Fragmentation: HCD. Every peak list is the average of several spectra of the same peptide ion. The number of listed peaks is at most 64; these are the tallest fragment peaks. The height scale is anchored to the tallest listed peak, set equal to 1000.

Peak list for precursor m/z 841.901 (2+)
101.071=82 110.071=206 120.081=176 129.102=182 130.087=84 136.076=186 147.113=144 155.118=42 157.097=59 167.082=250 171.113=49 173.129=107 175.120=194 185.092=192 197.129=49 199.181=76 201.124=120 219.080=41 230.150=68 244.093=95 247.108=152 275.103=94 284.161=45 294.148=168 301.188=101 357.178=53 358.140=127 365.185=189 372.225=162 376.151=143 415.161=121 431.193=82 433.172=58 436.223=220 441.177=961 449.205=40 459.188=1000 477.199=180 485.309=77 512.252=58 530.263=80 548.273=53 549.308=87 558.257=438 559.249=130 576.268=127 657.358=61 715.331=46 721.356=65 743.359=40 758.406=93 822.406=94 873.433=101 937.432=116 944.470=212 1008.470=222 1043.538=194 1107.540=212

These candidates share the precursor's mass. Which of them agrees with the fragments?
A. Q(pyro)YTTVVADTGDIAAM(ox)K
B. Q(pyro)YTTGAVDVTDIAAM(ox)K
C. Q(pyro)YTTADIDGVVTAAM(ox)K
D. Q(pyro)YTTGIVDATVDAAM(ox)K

Choice A, Q(pyro)YTTVVADTGDIAAM(ox)K. Ion matches (b and y): 14 for A, 8 for B, 7 for C and 9 for D.

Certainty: 99%
Peaks accounted for: y1-H2O 129.102 | y1-NH3 130.087 | immonium Y 136.076 | y1 147.113 | VA internal 171.113 | TV-CO internal 173.129 | TV internal 201.124 | AM(ox) internal 219.080 | y2-CH4SO 230.150 | a2 247.108 | b2 275.103 | y2 294.148 | y3-CH4SO 301.188 | GDIA internal 357.178 | b3-H2O 358.140 | y3 365.185 | y4-CH4SO 372.225 | b3 376.151 | y4 436.223 | a4 449.205 | b4-H2O 459.188 | b4 477.199 | y5-CH4SO 485.309 | a5 548.273 | y5 549.308 | b5-H2O 558.257 | b5 576.268 | y7-CH4SO 657.358 | y7 721.356 | y8-CH4SO 758.406 | y8 822.406 | y9-CH4SO 873.433 | y9 937.432 | y10-CH4SO 944.470 | y10 1008.470 | y11-CH4SO 1043.538 | y11 1107.540